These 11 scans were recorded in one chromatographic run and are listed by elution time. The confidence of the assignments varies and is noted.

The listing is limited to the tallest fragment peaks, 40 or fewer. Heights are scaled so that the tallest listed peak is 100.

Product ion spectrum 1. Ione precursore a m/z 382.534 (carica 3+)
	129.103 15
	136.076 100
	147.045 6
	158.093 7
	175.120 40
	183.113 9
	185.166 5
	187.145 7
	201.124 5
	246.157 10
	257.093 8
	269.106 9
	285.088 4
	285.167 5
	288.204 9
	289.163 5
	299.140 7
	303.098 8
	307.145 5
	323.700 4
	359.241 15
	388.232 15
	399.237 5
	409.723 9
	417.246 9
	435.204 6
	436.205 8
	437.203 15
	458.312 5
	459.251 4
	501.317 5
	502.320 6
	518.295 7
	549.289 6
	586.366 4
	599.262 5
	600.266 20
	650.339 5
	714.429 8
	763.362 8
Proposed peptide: YMHQQVIAR
Reliability: 0.99
Formula: C50H80N16O13S; Explained intensity: 46%
Peak identities: y1+ = 175.120 | y2+ = 246.157 | y3+ = 359.241 | y4+ = 458.312 | y5+ = 586.366 | y6+ = 714.429 | y1-NH3+ = 158.093 | internal-MH = 269.106 | Y immonium = 136.076

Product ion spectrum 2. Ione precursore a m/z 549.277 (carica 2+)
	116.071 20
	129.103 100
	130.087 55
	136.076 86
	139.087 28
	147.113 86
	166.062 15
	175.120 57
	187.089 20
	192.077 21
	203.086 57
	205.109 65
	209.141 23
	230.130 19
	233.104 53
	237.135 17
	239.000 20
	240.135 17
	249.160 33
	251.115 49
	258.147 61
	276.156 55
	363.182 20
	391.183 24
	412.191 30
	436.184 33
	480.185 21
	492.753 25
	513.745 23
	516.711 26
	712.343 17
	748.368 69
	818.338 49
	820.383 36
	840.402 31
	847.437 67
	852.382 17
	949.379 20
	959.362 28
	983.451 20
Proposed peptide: [Acetyl]-AHVAQLC[Carbamidomethyl]EK
Reliability: 0.85
Formula: C46H76N14O15S; Explained intensity: 43%; Source protein: Clathrin heavy chain (100233163, B7XFU6)
Peak identities: y1+ = 147.113 | y2+ = 276.156 | y3+ = 436.184 | y6+ = 748.368 | y7+ = 847.437 | y8++ = 492.753 | b2+ = 251.115 | y1-H2O+ = 129.103 | y1-NH3+ = 130.087 | y2-H2O+ = 258.147 | b2-H2O+ = 233.104

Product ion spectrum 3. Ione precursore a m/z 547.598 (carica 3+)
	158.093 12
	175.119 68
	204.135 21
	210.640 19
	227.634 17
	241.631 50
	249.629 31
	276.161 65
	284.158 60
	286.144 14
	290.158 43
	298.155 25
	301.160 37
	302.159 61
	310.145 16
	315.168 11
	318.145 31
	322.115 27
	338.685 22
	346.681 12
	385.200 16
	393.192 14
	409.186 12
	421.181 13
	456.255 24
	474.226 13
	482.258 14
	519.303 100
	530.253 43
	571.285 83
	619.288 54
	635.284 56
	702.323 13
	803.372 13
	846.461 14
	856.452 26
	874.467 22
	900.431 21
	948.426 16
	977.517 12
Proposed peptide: MPRPPPPTM[Oxidation]PESMR as its M+1 isotope
Reliability: 0.70
Lower-ranked matches: MPRPPPPTMPESM[Oxidation]R as its M+1 isotope 0.20
Same sequence; the site is what is uncertain.
Source protein: Phosphate carrier protein, mitochondrial (733022, Q1HPL2)
Peak identities (first sequence): y1+ = 175.119 | y3+ = 393.192 | y5+ = 619.288 | y5++ = 310.145 | b3+ = 385.200 | b4+ = 482.258 | b4++ = 241.631 | b5++ = 290.158 | b6++ = 338.685 | b8+ = 874.467 | y1-NH3+ = 158.093 | y6-CH4SO+ = 702.323 | y7-CH4SO+ = 803.372 | y8-CH4SO+ = 900.431 | b8-H2O+ = 856.452

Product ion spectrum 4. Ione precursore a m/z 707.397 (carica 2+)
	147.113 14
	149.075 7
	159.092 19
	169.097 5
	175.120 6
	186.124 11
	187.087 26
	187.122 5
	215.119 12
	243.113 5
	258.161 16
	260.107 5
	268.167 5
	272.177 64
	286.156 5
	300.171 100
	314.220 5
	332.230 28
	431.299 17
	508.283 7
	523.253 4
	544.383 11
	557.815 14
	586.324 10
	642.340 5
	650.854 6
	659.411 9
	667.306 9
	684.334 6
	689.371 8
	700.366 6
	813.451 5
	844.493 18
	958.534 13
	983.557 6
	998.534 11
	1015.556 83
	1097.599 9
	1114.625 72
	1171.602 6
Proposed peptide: LWVGNGQDIVK[Carbamidomethyl]K
Reliability: 0.90
Formula: C64H104N18O18; Explained intensity: 78%
Peak identities: y1+ = 147.113 | y2+ = 332.230 | y3+ = 431.299 | y4+ = 544.383 | y5+ = 659.411 | y7+ = 844.493 | y8+ = 958.534 | y9+ = 1015.556 | y9++ = 508.283 | y10+ = 1114.625 | y10++ = 557.815 | y11++ = 650.854 | b2+ = 300.171 | y2-H2O+ = 314.220 | y9-NH3+ = 998.534 | y10-NH3+ = 1097.599 | y11-NH3++ = 642.340 | a2+ = 272.177 | internal-WV-CO = 258.161 | internal-WV = 286.156 | W immonium = 159.092

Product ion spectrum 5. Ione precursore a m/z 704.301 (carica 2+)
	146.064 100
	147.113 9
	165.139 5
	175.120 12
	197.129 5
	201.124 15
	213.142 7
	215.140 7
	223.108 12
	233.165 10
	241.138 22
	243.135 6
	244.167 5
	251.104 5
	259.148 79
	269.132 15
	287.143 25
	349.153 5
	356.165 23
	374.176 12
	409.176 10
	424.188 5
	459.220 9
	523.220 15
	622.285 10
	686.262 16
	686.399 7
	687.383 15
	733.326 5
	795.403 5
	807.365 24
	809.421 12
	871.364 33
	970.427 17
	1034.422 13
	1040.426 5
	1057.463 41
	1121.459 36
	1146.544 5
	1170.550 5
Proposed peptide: [Acetyl]-MLSYGQYNM[Oxidation]DK
Reliability: 0.70
Peak identities: y1+ = 147.113 | y3+ = 409.176 | y4+ = 523.220 | y7+ = 871.364 | y8+ = 1034.422 | y9+ = 1121.459 | b2+ = 287.143 | b3+ = 374.176 | y4-CH4SO+ = 459.220 | y5-CH4SO+ = 622.285 | y7-CH4SO+ = 807.365 | y8-CH4SO+ = 970.427 | y9-CH4SO+ = 1057.463 | y10-CH4SO+ = 1170.550 | b2-H2O+ = 269.132 | b3-H2O+ = 356.165 | a1+ = 146.064 | a2+ = 259.148 | internal-LS = 201.124 | internal-SY-CO = 223.108 | internal-SY = 251.104 | internal-YGQ = 349.153

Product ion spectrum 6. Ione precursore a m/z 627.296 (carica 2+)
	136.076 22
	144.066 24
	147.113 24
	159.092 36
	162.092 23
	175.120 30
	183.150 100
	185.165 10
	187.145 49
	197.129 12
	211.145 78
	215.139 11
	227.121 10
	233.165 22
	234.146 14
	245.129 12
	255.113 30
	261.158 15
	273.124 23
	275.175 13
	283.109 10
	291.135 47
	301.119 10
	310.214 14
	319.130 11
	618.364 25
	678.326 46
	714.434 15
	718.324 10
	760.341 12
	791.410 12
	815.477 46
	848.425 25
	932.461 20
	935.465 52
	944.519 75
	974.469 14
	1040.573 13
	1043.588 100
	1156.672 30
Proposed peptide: [Acetyl]-EFSGLGNC[Carbamidomethyl]ISK
Reliability: 0.70
Peak identities: y1+ = 147.113 | y2+ = 234.146 | y6+ = 678.326 | y7+ = 791.410 | y8+ = 848.425 | y9+ = 935.465 | b2+ = 319.130 | b2-H2O+ = 301.119 | a1+ = 144.066 | a2+ = 291.135

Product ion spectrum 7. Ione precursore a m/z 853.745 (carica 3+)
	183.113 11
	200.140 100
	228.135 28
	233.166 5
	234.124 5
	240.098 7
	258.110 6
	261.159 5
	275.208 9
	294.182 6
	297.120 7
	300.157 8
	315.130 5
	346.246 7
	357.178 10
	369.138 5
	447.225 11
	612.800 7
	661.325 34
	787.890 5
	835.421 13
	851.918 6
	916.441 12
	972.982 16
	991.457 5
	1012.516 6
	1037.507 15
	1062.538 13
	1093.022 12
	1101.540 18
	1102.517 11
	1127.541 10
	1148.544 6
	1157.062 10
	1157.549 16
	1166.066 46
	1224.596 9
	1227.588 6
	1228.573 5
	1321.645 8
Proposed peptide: NIEQELEQARDQLEEEEEAKK as its M+1 isotope
Reliability: 0.99
Formula: C105H172N30O44; Explained intensity: 52%
Peak identities: y2+ = 275.208 | y3+ = 346.246 | y8+ = 991.457 | y13++ = 787.890 | y14++ = 851.918 | y15++ = 916.441 | y16++ = 972.982 | y17++ = 1037.507 | y18++ = 1101.540 | b2+ = 228.135 | b3+ = 357.178 | y18-NH3++ = 1093.022 | y19-NH3++ = 1157.549 | a2+ = 200.140 | internal-EQ-H2O = 240.098 | internal-EQ = 258.110

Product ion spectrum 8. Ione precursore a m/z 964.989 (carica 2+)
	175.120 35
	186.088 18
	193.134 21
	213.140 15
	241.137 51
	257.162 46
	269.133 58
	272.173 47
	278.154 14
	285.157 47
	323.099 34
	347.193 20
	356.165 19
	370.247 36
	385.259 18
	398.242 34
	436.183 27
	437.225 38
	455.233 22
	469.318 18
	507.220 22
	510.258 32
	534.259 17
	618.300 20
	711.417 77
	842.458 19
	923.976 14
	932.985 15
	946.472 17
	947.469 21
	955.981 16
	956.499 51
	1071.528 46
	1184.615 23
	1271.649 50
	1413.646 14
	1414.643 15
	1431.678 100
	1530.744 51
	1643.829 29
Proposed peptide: GAGVLVC[Carbamidomethyl]SIDNMPTQLPR as its M+1 isotope
Reliability: 0.99
Formula: C81H138N24O26S2; Explained intensity: 60%; Source protein: Saccharopine dehydrogenase (NAD(+), L-glutamate-forming) (A0A8R1WK16)
Peak identities: y1+ = 175.120 | y2+ = 272.173 | y3+ = 385.259 | y6+ = 711.417 | y7+ = 842.458 | y8+ = 956.499 | y9+ = 1071.528 | y10+ = 1184.615 | y11+ = 1271.649 | y12+ = 1431.678 | y13+ = 1530.744 | y14+ = 1643.829 | b3+ = 186.088 | b4+ = 285.157 | b5+ = 398.242 | y12-NH3+ = 1414.643 | a4+ = 257.162 | a5+ = 370.247 | precursor-NH3++ = 955.981

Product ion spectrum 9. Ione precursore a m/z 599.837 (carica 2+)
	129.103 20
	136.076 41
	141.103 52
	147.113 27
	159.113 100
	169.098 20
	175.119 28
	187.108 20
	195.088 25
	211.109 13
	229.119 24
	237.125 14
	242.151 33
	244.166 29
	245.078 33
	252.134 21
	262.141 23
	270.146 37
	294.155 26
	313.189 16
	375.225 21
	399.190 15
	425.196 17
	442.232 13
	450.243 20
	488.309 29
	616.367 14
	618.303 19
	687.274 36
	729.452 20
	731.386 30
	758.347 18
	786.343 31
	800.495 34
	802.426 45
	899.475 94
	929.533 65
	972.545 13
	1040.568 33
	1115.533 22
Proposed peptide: [Acetyl]-VQEALQLLDK
Reliability: 0.85
Formula: C53H91N13O18; Explained intensity: 35%; Source protein: Glutathione S-transferase delta (GST delta, Q60GK5)
Peak identities: y1+ = 147.113 | y2+ = 262.141 | y3+ = 375.225 | y4+ = 488.309 | y5+ = 616.367 | y6+ = 729.452 | y7+ = 800.495 | y8+ = 929.533 | b2+ = 270.146 | b3+ = 399.190 | y1-H2O+ = 129.103 | y9-NH3+ = 1040.568 | b2-H2O+ = 252.134 | a2+ = 242.151 | internal-ALQ = 313.189 | internal-QEAL = 442.232

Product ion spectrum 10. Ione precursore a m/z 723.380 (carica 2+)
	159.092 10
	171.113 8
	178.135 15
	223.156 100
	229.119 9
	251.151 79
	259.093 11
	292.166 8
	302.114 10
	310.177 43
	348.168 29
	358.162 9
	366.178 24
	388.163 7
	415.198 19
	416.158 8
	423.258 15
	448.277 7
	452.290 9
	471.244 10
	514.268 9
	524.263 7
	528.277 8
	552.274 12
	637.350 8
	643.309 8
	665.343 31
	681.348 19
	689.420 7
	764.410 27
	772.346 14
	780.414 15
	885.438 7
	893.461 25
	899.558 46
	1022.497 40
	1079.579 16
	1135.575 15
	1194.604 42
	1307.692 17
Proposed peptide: HLDWLVEELYK as its M+1 isotope
Reliability: 0.99
Formula: C69H101N15O19; Explained intensity: 80%; Source protein: Sphingomyelin phosphodiesterase (A0A8R1WGR6)
Peak identities: y2+ = 310.177 | y3+ = 423.258 | y5+ = 681.348 | y6+ = 780.414 | y8+ = 1079.579 | y9+ = 1194.604 | y10+ = 1307.692 | b2+ = 251.151 | b3+ = 366.178 | b5+ = 665.343 | b6+ = 764.410 | b7+ = 893.461 | b8+ = 1022.497 | b9+ = 1135.575 | y2-H2O+ = 292.166 | b3-H2O+ = 348.168 | a2+ = 223.156 | a5+ = 637.350 | internal-LD = 229.119 | internal-EE = 259.093 | internal-DW = 302.114 | internal-VEE = 358.162 | internal-LDW = 415.198 | internal-LVEE = 471.244 | internal-DWLV = 514.268 | W immonium = 159.092

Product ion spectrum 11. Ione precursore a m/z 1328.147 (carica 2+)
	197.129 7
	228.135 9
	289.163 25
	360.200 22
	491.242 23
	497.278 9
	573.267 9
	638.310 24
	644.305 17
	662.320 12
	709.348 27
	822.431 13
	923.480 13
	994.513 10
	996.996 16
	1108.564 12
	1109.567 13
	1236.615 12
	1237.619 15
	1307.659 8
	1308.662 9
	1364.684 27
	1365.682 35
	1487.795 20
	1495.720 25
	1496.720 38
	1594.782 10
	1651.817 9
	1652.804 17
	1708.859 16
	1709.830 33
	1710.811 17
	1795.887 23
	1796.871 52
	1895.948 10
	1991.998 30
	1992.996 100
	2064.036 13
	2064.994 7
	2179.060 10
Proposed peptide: GLGFTDAPVSGGVMGAQNATLAFMAGGR as its M+2 isotope
Reliability: 0.98
Formula: C114H181N33O36S2; Explained intensity: 73%; Source protein: 3-hydroxyisobutyrate dehydrogenase (Hibadh, B3GQU6)
Peak identities: y3+ = 289.163 | y4+ = 360.200 | y5+ = 491.242 | y6+ = 638.310 | y7+ = 709.348 | y8+ = 822.431 | y9+ = 923.480 | y10+ = 994.513 | y11+ = 1108.564 | y12+ = 1236.615 | y13+ = 1307.659 | y14+ = 1364.684 | y15+ = 1495.720 | y16+ = 1594.782 | y17+ = 1651.817 | y19+ = 1795.887 | y21+ = 1991.998 | b3+ = 228.135 | b7+ = 662.320 | b6-H2O+ = 573.267 | b7-H2O+ = 644.305 | internal-PV = 197.129 | internal-PVSGGV = 497.278 | y11+ isotope = 1109.567 | y12+ isotope = 1237.619 | y13+ isotope = 1308.662 | y14+ isotope = 1365.682 | y15+ isotope = 1496.720 | y21+ isotope = 1992.996

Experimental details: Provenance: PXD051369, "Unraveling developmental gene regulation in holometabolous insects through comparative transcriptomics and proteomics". The specimen is from Bombyx mori. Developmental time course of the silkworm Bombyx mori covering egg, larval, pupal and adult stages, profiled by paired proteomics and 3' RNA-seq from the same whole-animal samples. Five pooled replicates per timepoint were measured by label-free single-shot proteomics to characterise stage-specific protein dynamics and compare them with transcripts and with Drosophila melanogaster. Conditions of this sample: material: whole animal; time: pupa, day 3 post-pupation; stage: pupa. Proteolysis: trypsin. The spectra come from Orbitrap Exploris 480, and fragmentation was by HCD.